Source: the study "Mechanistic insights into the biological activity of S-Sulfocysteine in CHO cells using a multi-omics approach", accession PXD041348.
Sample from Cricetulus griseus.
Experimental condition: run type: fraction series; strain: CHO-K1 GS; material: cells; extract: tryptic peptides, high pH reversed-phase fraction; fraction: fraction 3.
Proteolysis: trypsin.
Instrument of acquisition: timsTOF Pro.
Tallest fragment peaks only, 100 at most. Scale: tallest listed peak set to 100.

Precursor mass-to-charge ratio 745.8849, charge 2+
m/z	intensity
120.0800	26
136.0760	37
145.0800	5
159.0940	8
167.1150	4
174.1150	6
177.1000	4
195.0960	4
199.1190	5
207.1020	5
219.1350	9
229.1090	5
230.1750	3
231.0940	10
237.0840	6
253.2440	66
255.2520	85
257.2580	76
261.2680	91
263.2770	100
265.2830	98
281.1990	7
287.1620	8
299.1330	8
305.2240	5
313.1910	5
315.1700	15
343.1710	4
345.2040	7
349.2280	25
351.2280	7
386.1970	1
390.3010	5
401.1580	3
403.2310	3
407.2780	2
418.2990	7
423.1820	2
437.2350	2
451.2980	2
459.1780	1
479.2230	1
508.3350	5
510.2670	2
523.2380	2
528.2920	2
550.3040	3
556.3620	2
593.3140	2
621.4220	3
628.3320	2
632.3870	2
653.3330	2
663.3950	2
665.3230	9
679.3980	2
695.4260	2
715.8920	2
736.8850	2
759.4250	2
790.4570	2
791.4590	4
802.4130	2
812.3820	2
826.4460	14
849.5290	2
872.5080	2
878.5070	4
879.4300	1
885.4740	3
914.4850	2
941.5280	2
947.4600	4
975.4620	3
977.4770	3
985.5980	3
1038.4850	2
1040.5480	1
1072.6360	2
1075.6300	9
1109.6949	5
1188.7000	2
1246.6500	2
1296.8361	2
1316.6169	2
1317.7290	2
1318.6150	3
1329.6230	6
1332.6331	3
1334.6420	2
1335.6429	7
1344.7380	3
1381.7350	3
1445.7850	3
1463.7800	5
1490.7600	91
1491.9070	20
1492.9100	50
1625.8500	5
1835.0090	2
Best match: (+304.21)-MNDFYILDR
Est. probability: 90%
Mods: a TMTpro tag on the N-terminus; Calculated mass: 1489.7560 Da; Mass error: -0.5 ppm; Intensity explained: 18%; Cleavages seen: 5 of 8; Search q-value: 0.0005; Neutral mass: 1489.755 Da
Peak annotations: immonium F 120.0800; immonium Y 136.0760; y3-NH3 386.1970; y3 403.2310; b2 550.3040; b3 665.3230; p-H2O^2 736.8850; b4 812.3820; y6 826.4460; a5 947.4600; b5 975.4620; y8-NH3 1038.4850; p 1490.7600